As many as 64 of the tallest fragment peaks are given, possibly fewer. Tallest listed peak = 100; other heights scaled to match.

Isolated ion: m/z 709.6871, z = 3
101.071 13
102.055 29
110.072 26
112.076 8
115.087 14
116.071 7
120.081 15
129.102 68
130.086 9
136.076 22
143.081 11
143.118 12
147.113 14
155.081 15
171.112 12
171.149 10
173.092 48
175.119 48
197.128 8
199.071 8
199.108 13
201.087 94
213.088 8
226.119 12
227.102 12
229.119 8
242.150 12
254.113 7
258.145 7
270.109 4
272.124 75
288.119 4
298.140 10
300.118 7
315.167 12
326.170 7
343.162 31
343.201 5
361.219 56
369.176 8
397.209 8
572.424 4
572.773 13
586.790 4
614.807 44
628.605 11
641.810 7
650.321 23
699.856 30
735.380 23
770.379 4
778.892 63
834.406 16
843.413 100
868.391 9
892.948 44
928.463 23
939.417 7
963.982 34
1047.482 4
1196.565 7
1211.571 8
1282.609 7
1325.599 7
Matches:
1) AEAAVESAVAGPQGREQDVSR [99%]
Modified residues: none
Monoisotopic mass: 2126.0352 Da
Error: +2.0 ppm
Bond coverage: 11 of 20
From protein: Sedoheptulokinase (SHPK, Q9UHJ6)
Location: 44-64
Species: Homo sapiens
Measured neutral mass: 2126.039 Da
Order not shown by the fragments: A1-E2, G11-D18, V19-S20
Ions assigned:
* 101.071 = Imm-Q
* 102.055 = Imm-E
* 115.087 = internal AA-CO
* 143.081 = internal AA
* 143.118 = internal AV-CO
* 155.081 = internal GP
* 171.112 = internal AV
* 173.092 = a2
* 175.119 = y1
* 201.087 = b2
* 226.119 = internal PQ
* 229.119 = internal VE
* 242.150 = internal AAV
* 254.113 = b3-H2O
* 258.145 = internal SAV
* 270.109 = internal ESA-H2O
* 272.124 = b3
* 288.119 = internal ESA
* 315.167 = a4
* 343.162 = b4
* 361.219 = y3
* 614.807 = y11++
* 641.810 = y12-NH3++
* 650.321 = y12++
* 699.856 = y13++
* 735.380 = y14++
* 770.379 = y15-NH3++
* 778.892 = y15++
* 834.406 = y16-H2O++
* 843.413 = y16++
* 892.948 = y17++
* 928.463 = y18++
* 963.982 = y19++
* 1211.571 = y11-NH3
* 1282.609 = y12-NH3

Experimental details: The sample material stems from Homo sapiens. Experimental condition: material: peripheral blood mononuclear cells; treatment: untreated control; extract: cytoplasmic proteins; method: LC-MS/MS, Q Exactive. The proteins were cleaved with trypsin. Note that fragmentation was by HCD.